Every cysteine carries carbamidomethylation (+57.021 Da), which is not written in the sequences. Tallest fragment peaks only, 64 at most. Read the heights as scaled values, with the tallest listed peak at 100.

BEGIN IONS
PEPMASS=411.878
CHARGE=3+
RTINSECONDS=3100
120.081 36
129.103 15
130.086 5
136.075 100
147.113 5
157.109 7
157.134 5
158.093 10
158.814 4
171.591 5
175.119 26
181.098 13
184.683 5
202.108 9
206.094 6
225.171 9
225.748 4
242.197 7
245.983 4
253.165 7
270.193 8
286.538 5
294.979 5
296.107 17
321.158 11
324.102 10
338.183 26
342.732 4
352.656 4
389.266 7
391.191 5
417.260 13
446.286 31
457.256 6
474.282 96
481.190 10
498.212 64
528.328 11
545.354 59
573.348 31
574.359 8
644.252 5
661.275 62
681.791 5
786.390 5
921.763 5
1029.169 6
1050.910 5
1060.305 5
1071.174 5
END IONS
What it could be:
#1 RLFGVYCYR, probability 0.99
Modified residues: only the fixed ones; Formula: C57H84N16O13S; Bonds covered: 7 of 8; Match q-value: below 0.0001; Protein: Hyaluronan and proteoglycan link protein 4 (Hapln4, Q80WM4); Location: 355-363; Species: Mus musculus; Order not fixed by the main ion series: R1-L2
Peak annotations: 120.081 [imm(F)]; 136.075 [imm(Y)]; 157.109 [y1-H2O]; 158.093 [y1-NH3]; 175.119 [y1]; 242.197 [a2]; 253.165 [b2-NH3]; 270.193 [b2]; 296.107 [YC-CO internal]; 321.158 [y2-NH3]; 324.102 [YC internal]; 338.183 [y2]; 389.266 [a3]; 417.260 [b3]; 446.286 [a4]; 457.256 [b4-NH3]; 474.282 [b4]; 481.190 [y3-NH3]; 498.212 [y3]; 545.354 [a5]; 573.348 [b5]; 644.252 [y4-NH3]; 661.275 [y4]

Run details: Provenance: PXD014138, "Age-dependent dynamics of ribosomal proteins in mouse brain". The sample analysed here came from Mus musculus. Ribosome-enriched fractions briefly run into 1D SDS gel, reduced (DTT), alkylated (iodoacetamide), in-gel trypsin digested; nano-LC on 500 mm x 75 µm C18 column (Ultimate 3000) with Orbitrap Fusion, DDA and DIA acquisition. Recorded for this sample: strain: CD-1 IGS. Protein cleavage by trypsin. Spectra were acquired on Orbitrap Fusion.